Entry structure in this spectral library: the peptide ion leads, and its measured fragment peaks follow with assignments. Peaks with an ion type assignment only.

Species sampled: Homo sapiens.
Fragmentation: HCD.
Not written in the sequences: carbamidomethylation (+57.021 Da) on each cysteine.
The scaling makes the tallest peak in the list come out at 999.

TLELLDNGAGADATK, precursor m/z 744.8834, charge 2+
| 129.1030 | 248 | y1-H2O
| 130.0866 | 138 | y1-NH3
| 147.1137 | 195 | y1
| 187.1450 | 999 | a2
| 215.1401 | 865 | b2
| 243.1348 | 265 | int LE
| 319.1975 | 115 | y3
| 344.1833 | 661 | b3
| 434.2248 | 111 | y4
| 439.2553 | 52 | b4-H2O
| 457.2679 | 245 | b4
| 562.2865 | 247 | y6
| 690.3430 | 314 | y8
| 781.4143 | 141 | b7-H2O
| 782.4082 | 96 | b7-NH3
| 787.3612 | 90 | y9-NH3
| 804.3892 | 329 | y9
| 902.3925 | 134 | y10-NH3
| 919.4144 | 711 | y10
| 1032.4989 | 528 | y11
| 1145.5767 | 307 | y12
| 1274.6136 | 137 | y13
ID confidence: 0.99

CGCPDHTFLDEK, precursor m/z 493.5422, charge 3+
| 102.0558 | 394 | imm. E
| 110.0720 | 578 | imm. H
| 120.0816 | 402 | imm. F
| 129.1030 | 999 | y1-H2O
| 130.0868 | 304 | y1-NH3
| 133.0437 | 756 | a1
| 147.1134 | 666 | y1
| 190.0653 | 187 | a2
| 201.1239 | 58 | int LD-CO
| 218.0603 | 488 | b2
| 221.1289 | 62 | int TF-CO
| 229.1189 | 62 | int LD
| 239.1147 | 60 | int HT
| 249.1252 | 67 | int TF
| 258.1461 | 937 | y2-H2O
| 276.1562 | 779 | y2
| 355.1143 | 56 | b6-H2O++
| 378.0910 | 332 | b3
| 391.1826 | 56 | y3
| 436.2201 | 53 | y7-H2O++
| 445.2243 | 55 | y7++
| 487.5420 | 50 | precursor-H2O+++
| 502.7409 | 47 | y8++
| 542.2607 | 298 | y9-H2O++
| 551.2667 | 581 | y9++
| 631.2813 | 122 | y10++
| 651.3380 | 160 | y5
| 752.3846 | 270 | y6
ID confidence: 0.99

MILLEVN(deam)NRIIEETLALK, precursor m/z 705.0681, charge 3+
| 102.0559 | 156 | imm. E
| 104.0536 | 283 | imm. M
| 129.1031 | 279 | y1-H2O
| 130.0868 | 202 | y1-NH3
| 147.1135 | 303 | y1
| 217.1377 | 999 | a2
| 245.1325 | 425 | b2
| 260.1982 | 126 | y2
| 331.2366 | 75 | y3
| 358.2166 | 139 | b3
| 650.3892 | 334 | y11++
| 707.8992 | 101 | y12++
| 708.4037 | 103 | y12++ isotope
| 757.4379 | 160 | y13++
| 821.9573 | 296 | y14++
| 878.4999 | 243 | y15++
| 935.0415 | 320 | y16++
ID confidence: 0.90
Competing matches: MILLEVNN(deam)RIIEETLALK (0.10)

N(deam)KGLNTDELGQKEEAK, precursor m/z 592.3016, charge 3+
| 129.1031 | 999 | y1-H2O
| 130.0869 | 198 | y1-NH3
| 147.1136 | 221 | y1
| 199.0721 | 92 | int TD-H2O
| 200.1402 | 92 | y2-H2O
| 201.1245 | 28 | y2-NH3
| 216.0994 | 85 | int NT
| 217.0827 | 86 | int TD
| 218.1512 | 564 | y2
| 226.1197 | 482 | b2-H2O
| 244.1308 | 92 | b2
| 245.0780 | 29 | int DE
| 283.1415 | 29 | b3-H2O
| 301.1519 | 25 | b3
| 329.1833 | 122 | y3-H2O
| 347.1924 | 69 | y3
| 386.2027 | 31 | y7-H2O++
| 414.2392 | 67 | b4
| 458.2283 | 79 | y4-H2O
| 476.2372 | 195 | y4
| 604.3345 | 98 | y5
| 715.3642 | 35 | y6-NH3
| 726.3521 | 65 | b7-H2O
| 732.3901 | 37 | y6
| 744.3582 | 39 | b7
| 772.3848 | 29 | y7-NH3
| 789.4146 | 429 | y7
| 856.3751 | 33 | b8-NH3
| 873.3996 | 86 | b8
| 902.5057 | 108 | y8
| 1013.5217 | 38 | y9-H2O
| 1031.5410 | 59 | y9
| 1146.5581 | 98 | y10
ID confidence: 0.99

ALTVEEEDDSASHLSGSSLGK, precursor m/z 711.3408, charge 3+
| 110.0716 | 187 | imm. H
| 129.1030 | 537 | y1-H2O
| 130.0868 | 175 | y1-NH3
| 147.1132 | 359 | y1
| 157.1342 | 999 | a2
| 173.1293 | 818 | int TV-CO
| 185.1291 | 660 | b2
| 201.1244 | 537 | int TV
| 204.1348 | 398 | y2
| 215.1392 | 73 | int LT
| 229.1185 | 141 | int VE
| 268.1677 | 541 | b3-H2O
| 286.1775 | 388 | b3
| 367.2349 | 214 | b4-H2O
| 443.2478 | 75 | y9++
| 548.3066 | 158 | y6
| 565.7936 | 149 | y12++
| 623.3082 | 72 | y13++
| 635.3360 | 432 | y7
| 680.8223 | 179 | y14++
| 705.3286 | 149 | precursor-H2O+++
| 705.6679 | 226 | precursor-NH3+++
| 736.3328 | 215 | y15-H2O++
| 745.3424 | 256 | y15++
| 745.8441 | 284 | y15++ isotope
| 748.4156 | 191 | y8
| 800.8483 | 180 | y16-H2O++
| 801.3598 | 192 | y16-NH3++
| 809.8690 | 651 | y16++
| 865.3817 | 551 | y17-H2O++
| 874.3889 | 965 | y17++
| 923.9239 | 379 | y18++
| 965.4432 | 72 | y19-H2O++
| 972.5028 | 218 | y10
| 974.4494 | 420 | y19++
ID confidence: 0.99